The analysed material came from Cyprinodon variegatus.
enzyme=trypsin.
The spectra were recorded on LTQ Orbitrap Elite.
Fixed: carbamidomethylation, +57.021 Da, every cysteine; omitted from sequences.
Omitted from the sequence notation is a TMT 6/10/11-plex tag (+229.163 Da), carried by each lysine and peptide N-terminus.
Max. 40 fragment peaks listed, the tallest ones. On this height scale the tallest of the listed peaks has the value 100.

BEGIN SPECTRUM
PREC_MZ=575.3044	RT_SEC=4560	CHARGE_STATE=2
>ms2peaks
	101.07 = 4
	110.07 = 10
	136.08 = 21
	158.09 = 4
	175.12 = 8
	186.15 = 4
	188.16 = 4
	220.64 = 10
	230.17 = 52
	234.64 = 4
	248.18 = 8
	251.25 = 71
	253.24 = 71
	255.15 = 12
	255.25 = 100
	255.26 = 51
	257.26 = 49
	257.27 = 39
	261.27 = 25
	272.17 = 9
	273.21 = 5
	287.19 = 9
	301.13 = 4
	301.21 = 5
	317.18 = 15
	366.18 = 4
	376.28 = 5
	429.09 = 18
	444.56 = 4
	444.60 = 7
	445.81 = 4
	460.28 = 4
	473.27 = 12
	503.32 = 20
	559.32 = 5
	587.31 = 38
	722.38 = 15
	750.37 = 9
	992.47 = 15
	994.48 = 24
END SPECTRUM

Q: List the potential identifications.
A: {"GWNYQPR": "99%"}

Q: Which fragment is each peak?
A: Imm-Q = 101.07 | Imm-Y = 136.08 | y1-NH3 = 158.09 | y1 = 175.12 | tag ion = 230.17 | y2-NH3 = 255.15 | y2 = 272.17 | b1 = 287.19 | b2 = 473.27 | a3 = 559.32 | b3 = 587.31 | a4 = 722.38 | b4 = 750.37

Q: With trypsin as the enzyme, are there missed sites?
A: Count: 0.